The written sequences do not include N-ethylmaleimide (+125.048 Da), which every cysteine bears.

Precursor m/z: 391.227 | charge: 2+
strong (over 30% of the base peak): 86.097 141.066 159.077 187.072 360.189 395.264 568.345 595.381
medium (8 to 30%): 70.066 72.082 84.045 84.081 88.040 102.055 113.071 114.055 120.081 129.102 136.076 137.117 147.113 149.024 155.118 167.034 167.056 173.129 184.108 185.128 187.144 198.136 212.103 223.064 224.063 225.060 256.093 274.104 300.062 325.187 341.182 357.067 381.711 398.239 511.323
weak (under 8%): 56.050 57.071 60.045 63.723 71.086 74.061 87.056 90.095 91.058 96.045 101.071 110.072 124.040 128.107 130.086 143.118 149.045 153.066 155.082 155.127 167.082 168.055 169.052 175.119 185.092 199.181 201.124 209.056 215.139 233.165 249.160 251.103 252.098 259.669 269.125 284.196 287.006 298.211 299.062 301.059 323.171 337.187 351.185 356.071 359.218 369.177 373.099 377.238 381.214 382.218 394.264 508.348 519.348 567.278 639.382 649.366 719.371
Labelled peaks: 185.128 = y1, 298.211 = y2, 395.264 = y3, 508.348 = y4, 595.381 = y5, 187.072 = b2, 274.104 = b3, 256.093 = b3-H2O, 369.177 = b4-H2O, 159.077 = a2, 382.218 = parent-H2O++, 60.045 = imm(S), 70.066 = imm(P), 84.045 = imm(E-H2O), 86.097 = imm(L/I), 102.055 = imm(E)
Candidates, best first:
1. GESIPIR[Label:13C(6)15N(4)], 0.98
Elemental formula: C27[13C]6H58N6[15N]4O11; Calculated mass: 780.4369 Da; Cleavages seen: 5 of 6; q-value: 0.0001; Protein match: Vacuolar protein sorting-associated protein 26 (Vps26, Q9W552); Position in protein: 240-246; Taxon: Drosophila melanogaster; Neutral mass: 780.439 Da; Order not fixed by the main ion series: G1-E2

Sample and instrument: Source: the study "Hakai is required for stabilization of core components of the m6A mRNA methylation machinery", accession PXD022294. The sample material stems from Drosophila melanogaster. Experimental condition: strain: S2R+; material: cells; silac mix: Hakai knockdown (heavy) vs lacZ control knockdown (light), forward. Proteins were subjected to digestion with trypsin. Spectra were acquired by HCD fragmentation; the instrument was Q Exactive Plus.